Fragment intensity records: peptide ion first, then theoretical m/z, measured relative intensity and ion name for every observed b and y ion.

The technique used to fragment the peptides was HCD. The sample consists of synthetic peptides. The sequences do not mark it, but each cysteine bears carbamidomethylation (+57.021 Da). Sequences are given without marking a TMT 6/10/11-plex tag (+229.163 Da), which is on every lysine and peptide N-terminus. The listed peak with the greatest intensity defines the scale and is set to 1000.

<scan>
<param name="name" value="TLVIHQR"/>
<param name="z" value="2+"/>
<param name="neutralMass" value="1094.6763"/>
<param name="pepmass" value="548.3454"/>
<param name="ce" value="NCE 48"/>
<peaks>
<pt mz="543.370" intensity="1000" annotation="b3"/>
<pt mz="444.302" intensity="760" annotation="b2"/>
<pt mz="175.119" intensity="720" annotation="y1"/>
<pt mz="331.218" intensity="390" annotation="b1"/>
<pt mz="656.454" intensity="350" annotation="b4"/>
<pt mz="303.178" intensity="120" annotation="y2"/>
<pt mz="440.236" intensity="110" annotation="y3"/>
<pt mz="553.320" intensity="110" annotation="y4"/>
<pt mz="765.473" intensity="70" annotation="y6"/>
<pt mz="652.389" intensity="40" annotation="y5"/>
<pt mz="397.260" intensity="30" annotation="b5++"/>
</peaks>
</scan>

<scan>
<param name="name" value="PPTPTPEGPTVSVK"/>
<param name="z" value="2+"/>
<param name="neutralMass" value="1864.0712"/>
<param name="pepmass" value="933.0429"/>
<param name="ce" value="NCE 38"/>
<peaks>
<pt mz="376.276" intensity="1000" annotation="y1"/>
<pt mz="525.323" intensity="670" annotation="b3"/>
<pt mz="562.376" intensity="650" annotation="y3"/>
<pt mz="1142.662" intensity="360" annotation="y9"/>
<pt mz="723.424" intensity="350" annotation="b5"/>
<pt mz="916.567" intensity="330" annotation="y7"/>
<pt mz="475.344" intensity="300" annotation="y2"/>
<pt mz="949.519" intensity="180" annotation="b7"/>
<pt mz="859.545" intensity="160" annotation="y6"/>
<pt mz="327.223" intensity="150" annotation="b1"/>
<pt mz="661.445" intensity="150" annotation="y4"/>
<pt mz="1340.762" intensity="140" annotation="y11"/>
<pt mz="1006.541" intensity="110" annotation="b8"/>
<pt mz="571.835" intensity="60" annotation="y9++"/>
<pt mz="424.276" intensity="50" annotation="b2"/>
<pt mz="1204.641" intensity="40" annotation="b10"/>
<pt mz="1045.609" intensity="30" annotation="y8"/>
<pt mz="1243.710" intensity="30" annotation="y10"/>
<pt mz="1303.710" intensity="30" annotation="b11"/>
<pt mz="1390.742" intensity="30" annotation="b12"/>
<pt mz="1538.863" intensity="30" annotation="y13"/>
<pt mz="762.492" intensity="20" annotation="y5"/>
<pt mz="1441.810" intensity="20" annotation="y12"/>
<pt mz="1489.810" intensity="20" annotation="b13"/>
<pt mz="622.376" intensity="10" annotation="b4"/>
<pt mz="670.885" intensity="10" annotation="y11++"/>
</peaks>
</scan>

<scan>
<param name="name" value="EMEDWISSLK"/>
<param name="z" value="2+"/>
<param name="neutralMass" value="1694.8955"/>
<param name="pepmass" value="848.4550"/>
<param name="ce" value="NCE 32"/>
<peaks>
<pt mz="734.323" intensity="1000" annotation="b4"/>
<pt mz="962.587" intensity="620" annotation="y6"/>
<pt mz="663.424" intensity="560" annotation="y4"/>
<pt mz="376.276" intensity="540" annotation="y1"/>
<pt mz="359.213" intensity="360" annotation="b1"/>
<pt mz="920.402" intensity="350" annotation="b5"/>
<pt mz="1033.486" intensity="320" annotation="b6"/>
<pt mz="576.392" intensity="240" annotation="y3"/>
<pt mz="776.508" intensity="240" annotation="y5"/>
<pt mz="619.296" intensity="210" annotation="b3"/>
<pt mz="1337.697" intensity="210" annotation="y9"/>
<pt mz="489.360" intensity="200" annotation="y2"/>
<pt mz="1077.614" intensity="170" annotation="y7"/>
<pt mz="1207.550" intensity="150" annotation="b8"/>
<pt mz="490.253" intensity="140" annotation="b2"/>
<pt mz="1320.634" intensity="130" annotation="b9"/>
<pt mz="1120.518" intensity="120" annotation="b7"/>
<pt mz="1206.657" intensity="110" annotation="y8"/>
</peaks>
</scan>

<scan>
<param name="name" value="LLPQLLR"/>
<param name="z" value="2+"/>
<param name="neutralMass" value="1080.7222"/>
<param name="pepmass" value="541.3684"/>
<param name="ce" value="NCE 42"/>
<peaks>
<pt mz="456.338" intensity="1000" annotation="b2"/>
<pt mz="175.119" intensity="970" annotation="y1"/>
<pt mz="343.254" intensity="700" annotation="b1"/>
<pt mz="681.450" intensity="570" annotation="b4"/>
<pt mz="626.398" intensity="440" annotation="y5"/>
<pt mz="739.482" intensity="240" annotation="y6"/>
<pt mz="794.534" intensity="180" annotation="b5"/>
<pt mz="288.203" intensity="70" annotation="y2"/>
<pt mz="553.391" intensity="40" annotation="b3"/>
<pt mz="401.287" intensity="30" annotation="y3"/>
<pt mz="529.346" intensity="30" annotation="y4"/>
<pt mz="313.703" intensity="20" annotation="y5++"/>
</peaks>
</scan>

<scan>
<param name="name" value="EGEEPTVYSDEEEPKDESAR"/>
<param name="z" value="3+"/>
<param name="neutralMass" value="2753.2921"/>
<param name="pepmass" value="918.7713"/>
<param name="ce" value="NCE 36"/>
<peaks>
<pt mz="674.319" intensity="1000" annotation="b4"/>
<pt mz="709.852" intensity="930" annotation="y10++"/>
<pt mz="462.231" intensity="860" annotation="y4"/>
<pt mz="516.288" intensity="700" annotation="y7++"/>
<pt mz="1040.997" intensity="550" annotation="y16++"/>
<pt mz="1147.042" intensity="480" annotation="b16++"/>
<pt mz="971.488" intensity="430" annotation="b7"/>
<pt mz="545.277" intensity="390" annotation="b3"/>
<pt mz="872.420" intensity="360" annotation="b6"/>
<pt mz="1336.611" intensity="360" annotation="b10"/>
<pt mz="1031.568" intensity="300" annotation="y7"/>
<pt mz="580.809" intensity="290" annotation="y8++"/>
<pt mz="645.330" intensity="290" annotation="y9++"/>
<pt mz="175.119" intensity="260" annotation="y1"/>
<pt mz="359.213" intensity="260" annotation="b1"/>
<pt mz="1290.598" intensity="250" annotation="b19++"/>
<pt mz="1198.551" intensity="220" annotation="y19++"/>
<pt mz="333.188" intensity="210" annotation="y3"/>
<pt mz="892.413" intensity="190" annotation="y13++"/>
<pt mz="1105.519" intensity="190" annotation="y17++"/>
<pt mz="1134.552" intensity="120" annotation="b8"/>
<pt mz="1211.563" intensity="110" annotation="b17++"/>
<pt mz="1723.738" intensity="110" annotation="b13"/>
<pt mz="1418.696" intensity="80" annotation="y10"/>
<pt mz="1620.755" intensity="80" annotation="y12"/>
<pt mz="767.365" intensity="70" annotation="y11++"/>
<pt mz="1255.079" intensity="70" annotation="b18++"/>
<pt mz="1465.653" intensity="70" annotation="b11"/>
<pt mz="577.258" intensity="60" annotation="y5"/>
<pt mz="810.881" intensity="60" annotation="y12++"/>
</peaks>
</scan>

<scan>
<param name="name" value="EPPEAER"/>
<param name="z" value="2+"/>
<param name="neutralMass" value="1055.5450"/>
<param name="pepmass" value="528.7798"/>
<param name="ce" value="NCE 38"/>
<peaks>
<pt mz="698.347" intensity="1000" annotation="y6"/>
<pt mz="359.213" intensity="700" annotation="b1"/>
<pt mz="175.119" intensity="640" annotation="y1"/>
<pt mz="375.199" intensity="270" annotation="y3"/>
<pt mz="682.361" intensity="240" annotation="b4"/>
<pt mz="753.398" intensity="160" annotation="b5"/>
<pt mz="882.441" intensity="140" annotation="b6"/>
<pt mz="456.266" intensity="100" annotation="b2"/>
<pt mz="349.677" intensity="80" annotation="y6++"/>
<pt mz="601.294" intensity="70" annotation="y5"/>
</peaks>
</scan>

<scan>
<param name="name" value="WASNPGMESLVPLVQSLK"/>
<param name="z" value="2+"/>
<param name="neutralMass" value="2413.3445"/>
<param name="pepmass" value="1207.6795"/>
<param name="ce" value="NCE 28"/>
<peaks>
<pt mz="1013.656" intensity="1000" annotation="y7"/>
<pt mz="1401.703" intensity="680" annotation="b11"/>
<pt mz="688.362" intensity="570" annotation="b4"/>
<pt mz="376.276" intensity="220" annotation="y1"/>
<pt mz="1302.635" intensity="190" annotation="b10"/>
<pt mz="1726.997" intensity="190" annotation="y14"/>
<pt mz="704.450" intensity="180" annotation="y4"/>
<pt mz="576.392" intensity="160" annotation="y3"/>
<pt mz="574.319" intensity="140" annotation="b3"/>
<pt mz="1102.519" intensity="140" annotation="b8"/>
<pt mz="1112.724" intensity="140" annotation="y8"/>
<pt mz="416.250" intensity="130" annotation="b1"/>
<pt mz="487.287" intensity="130" annotation="b2"/>
<pt mz="973.476" intensity="130" annotation="b7"/>
<pt mz="1312.840" intensity="130" annotation="y10"/>
<pt mz="1441.883" intensity="80" annotation="y11"/>
<pt mz="489.360" intensity="60" annotation="y2"/>
<pt mz="803.519" intensity="60" annotation="y5"/>
<pt mz="864.002" intensity="60" annotation="y14++"/>
<pt mz="1189.551" intensity="40" annotation="b9"/>
<pt mz="842.436" intensity="30" annotation="b6"/>
</peaks>
</scan>

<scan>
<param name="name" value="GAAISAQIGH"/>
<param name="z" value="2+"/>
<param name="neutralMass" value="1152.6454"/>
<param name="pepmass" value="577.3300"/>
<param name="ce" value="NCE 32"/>
<peaks>
<pt mz="156.077" intensity="1000" annotation="y1"/>
<pt mz="213.098" intensity="960" annotation="y2"/>
<pt mz="828.478" intensity="850" annotation="b7"/>
<pt mz="998.583" intensity="380" annotation="b9"/>
<pt mz="941.562" intensity="290" annotation="b8"/>
<pt mz="700.419" intensity="270" annotation="b6"/>
<pt mz="326.182" intensity="260" annotation="y3"/>
<pt mz="542.350" intensity="260" annotation="b4"/>
<pt mz="629.382" intensity="240" annotation="b5"/>
<pt mz="429.266" intensity="140" annotation="b3"/>
<pt mz="358.229" intensity="40" annotation="b2"/>
<pt mz="525.278" intensity="30" annotation="y5"/>
<pt mz="287.192" intensity="20" annotation="b1"/>
<pt mz="454.241" intensity="20" annotation="y4"/>
<pt mz="612.310" intensity="20" annotation="y6"/>
<pt mz="796.431" intensity="10" annotation="y8"/>
</peaks>
</scan>

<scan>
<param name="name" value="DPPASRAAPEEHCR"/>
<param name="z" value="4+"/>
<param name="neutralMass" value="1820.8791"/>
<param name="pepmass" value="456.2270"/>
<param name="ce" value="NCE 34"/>
<peaks>
<pt mz="345.197" intensity="1000" annotation="b1"/>
<pt mz="498.277" intensity="650" annotation="b8++"/>
<pt mz="690.826" intensity="600" annotation="y12++"/>
<pt mz="611.325" intensity="590" annotation="b10++"/>
<pt mz="493.237" intensity="540" annotation="y13+++"/>
<pt mz="335.150" intensity="370" annotation="y2"/>
<pt mz="472.209" intensity="350" annotation="y3"/>
<pt mz="236.608" intensity="290" annotation="y3++"/>
<pt mz="675.846" intensity="230" annotation="b11++"/>
<pt mz="442.250" intensity="210" annotation="b2"/>
<pt mz="460.886" intensity="180" annotation="y12+++"/>
<pt mz="175.119" intensity="150" annotation="y1"/>
<pt mz="601.251" intensity="150" annotation="y4"/>
<pt mz="462.759" intensity="100" annotation="b7++"/>
<pt mz="642.299" intensity="100" annotation="y11++"/>
<pt mz="301.129" intensity="90" annotation="y4++"/>
<pt mz="414.177" intensity="90" annotation="y6++"/>
<pt mz="427.240" intensity="50" annotation="b6++"/>
<pt mz="606.781" intensity="50" annotation="y10++"/>
<pt mz="827.346" intensity="50" annotation="y6"/>
<pt mz="730.294" intensity="40" annotation="y5"/>
<pt mz="610.340" intensity="30" annotation="b4"/>
<pt mz="739.352" intensity="30" annotation="y13++"/>
<pt mz="496.586" intensity="20" annotation="b12+++"/>
<pt mz="546.804" intensity="20" annotation="b9++"/>
<pt mz="449.695" intensity="10" annotation="y7++"/>
</peaks>
</scan>

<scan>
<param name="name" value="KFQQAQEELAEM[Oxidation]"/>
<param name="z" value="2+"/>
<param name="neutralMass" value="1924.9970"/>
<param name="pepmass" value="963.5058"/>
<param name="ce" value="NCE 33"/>
<peaks>
<pt mz="724.401" intensity="1000" annotation="b8++"/>
<pt mz="659.880" intensity="440" annotation="b7++"/>
<pt mz="780.943" intensity="390" annotation="b9++"/>
<pt mz="166.053" intensity="280" annotation="y1"/>
<pt mz="595.358" intensity="260" annotation="b6++"/>
<pt mz="816.461" intensity="220" annotation="b10++"/>
<pt mz="587.428" intensity="120" annotation="b1"/>
<pt mz="880.983" intensity="110" annotation="b11++"/>
<pt mz="295.096" intensity="100" annotation="y2"/>
<pt mz="366.133" intensity="90" annotation="y3"/>
<pt mz="990.614" intensity="70" annotation="b4"/>
<pt mz="862.555" intensity="60" annotation="b3"/>
<pt mz="1061.651" intensity="50" annotation="b5"/>
<pt mz="479.217" intensity="40" annotation="y4"/>
<pt mz="734.497" intensity="40" annotation="b2"/>
<pt mz="1189.709" intensity="40" annotation="b6"/>
<pt mz="1447.795" intensity="40" annotation="b8"/>
<pt mz="1318.752" intensity="30" annotation="b7"/>
<pt mz="1560.879" intensity="10" annotation="b9"/>
</peaks>
</scan>

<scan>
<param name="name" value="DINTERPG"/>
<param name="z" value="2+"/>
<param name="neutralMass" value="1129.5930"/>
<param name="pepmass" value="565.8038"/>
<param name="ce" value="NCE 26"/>
<peaks>
<pt mz="479.761" intensity="1000" annotation="b6++"/>
<pt mz="786.410" intensity="220" annotation="y7"/>
<pt mz="802.414" intensity="200" annotation="b5"/>
<pt mz="173.092" intensity="170" annotation="y2"/>
<pt mz="345.197" intensity="140" annotation="b1"/>
<pt mz="329.193" intensity="110" annotation="y3"/>
<pt mz="572.324" intensity="70" annotation="b3"/>
<pt mz="673.372" intensity="60" annotation="b4"/>
<pt mz="528.288" intensity="50" annotation="b7++"/>
<pt mz="458.281" intensity="40" annotation="b2"/>
</peaks>
</scan>

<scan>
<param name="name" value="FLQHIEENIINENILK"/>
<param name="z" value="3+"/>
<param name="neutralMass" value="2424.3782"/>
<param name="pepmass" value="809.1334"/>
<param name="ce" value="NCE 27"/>
<peaks>
<pt mz="677.372" intensity="1000" annotation="b9++"/>
<pt mz="620.830" intensity="920" annotation="b8++"/>
<pt mz="489.360" intensity="470" annotation="y2"/>
<pt mz="959.572" intensity="360" annotation="y6"/>
<pt mz="733.914" intensity="310" annotation="b10++"/>
<pt mz="855.457" intensity="250" annotation="b12++"/>
<pt mz="969.020" intensity="230" annotation="b14++"/>
<pt mz="376.276" intensity="220" annotation="y1"/>
<pt mz="912.478" intensity="220" annotation="b13++"/>
<pt mz="716.487" intensity="210" annotation="y4"/>
<pt mz="1072.656" intensity="210" annotation="y7"/>
<pt mz="790.935" intensity="190" annotation="b11++"/>
<pt mz="563.808" intensity="160" annotation="b7++"/>
<pt mz="499.287" intensity="130" annotation="b6++"/>
<pt mz="845.529" intensity="130" annotation="y5"/>
<pt mz="602.444" intensity="120" annotation="y3"/>
<pt mz="378.224" intensity="90" annotation="b4++"/>
<pt mz="434.766" intensity="70" annotation="b5++"/>
<pt mz="755.440" intensity="60" annotation="b4"/>
<pt mz="868.524" intensity="60" annotation="b5"/>
<pt mz="618.381" intensity="40" annotation="b3"/>
<pt mz="1025.562" intensity="40" annotation="b15++"/>
<pt mz="1353.736" intensity="30" annotation="b9"/>
<pt mz="1466.820" intensity="30" annotation="b10"/>
<pt mz="997.567" intensity="20" annotation="b6"/>
<pt mz="1185.740" intensity="20" annotation="y8"/>
<pt mz="1240.652" intensity="20" annotation="b8"/>
<pt mz="480.290" intensity="10" annotation="y6++"/>
<pt mz="536.832" intensity="10" annotation="y7++"/>
<pt mz="1126.609" intensity="10" annotation="b7"/>
<pt mz="1299.783" intensity="10" annotation="y9"/>
<pt mz="1557.869" intensity="10" annotation="y11"/>
</peaks>
</scan>

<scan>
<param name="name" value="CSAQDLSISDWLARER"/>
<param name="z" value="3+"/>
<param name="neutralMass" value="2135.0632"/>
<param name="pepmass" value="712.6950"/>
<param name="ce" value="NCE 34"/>
<peaks>
<pt mz="415.735" intensity="1000" annotation="y6++"/>
<pt mz="673.365" intensity="406" annotation="y11++"/>
<pt mz="791.356" intensity="324" annotation="b5"/>
<pt mz="175.119" intensity="216" annotation="y1"/>
<pt mz="991.472" intensity="189" annotation="b7"/>
<pt mz="548.270" intensity="81" annotation="b3"/>
<pt mz="981.483" intensity="81" annotation="b15++"/>
<pt mz="1306.615" intensity="81" annotation="b10"/>
<pt mz="390.201" intensity="54" annotation="b1"/>
<pt mz="676.329" intensity="54" annotation="b4"/>
<pt mz="830.463" intensity="54" annotation="y6"/>
<pt mz="873.942" intensity="54" annotation="y15++"/>
<pt mz="904.440" intensity="54" annotation="b6"/>
<pt mz="304.162" intensity="27" annotation="y2"/>
<pt mz="473.249" intensity="27" annotation="y7++"/>
<pt mz="477.233" intensity="27" annotation="b2"/>
<pt mz="516.765" intensity="27" annotation="y8++"/>
</peaks>
</scan>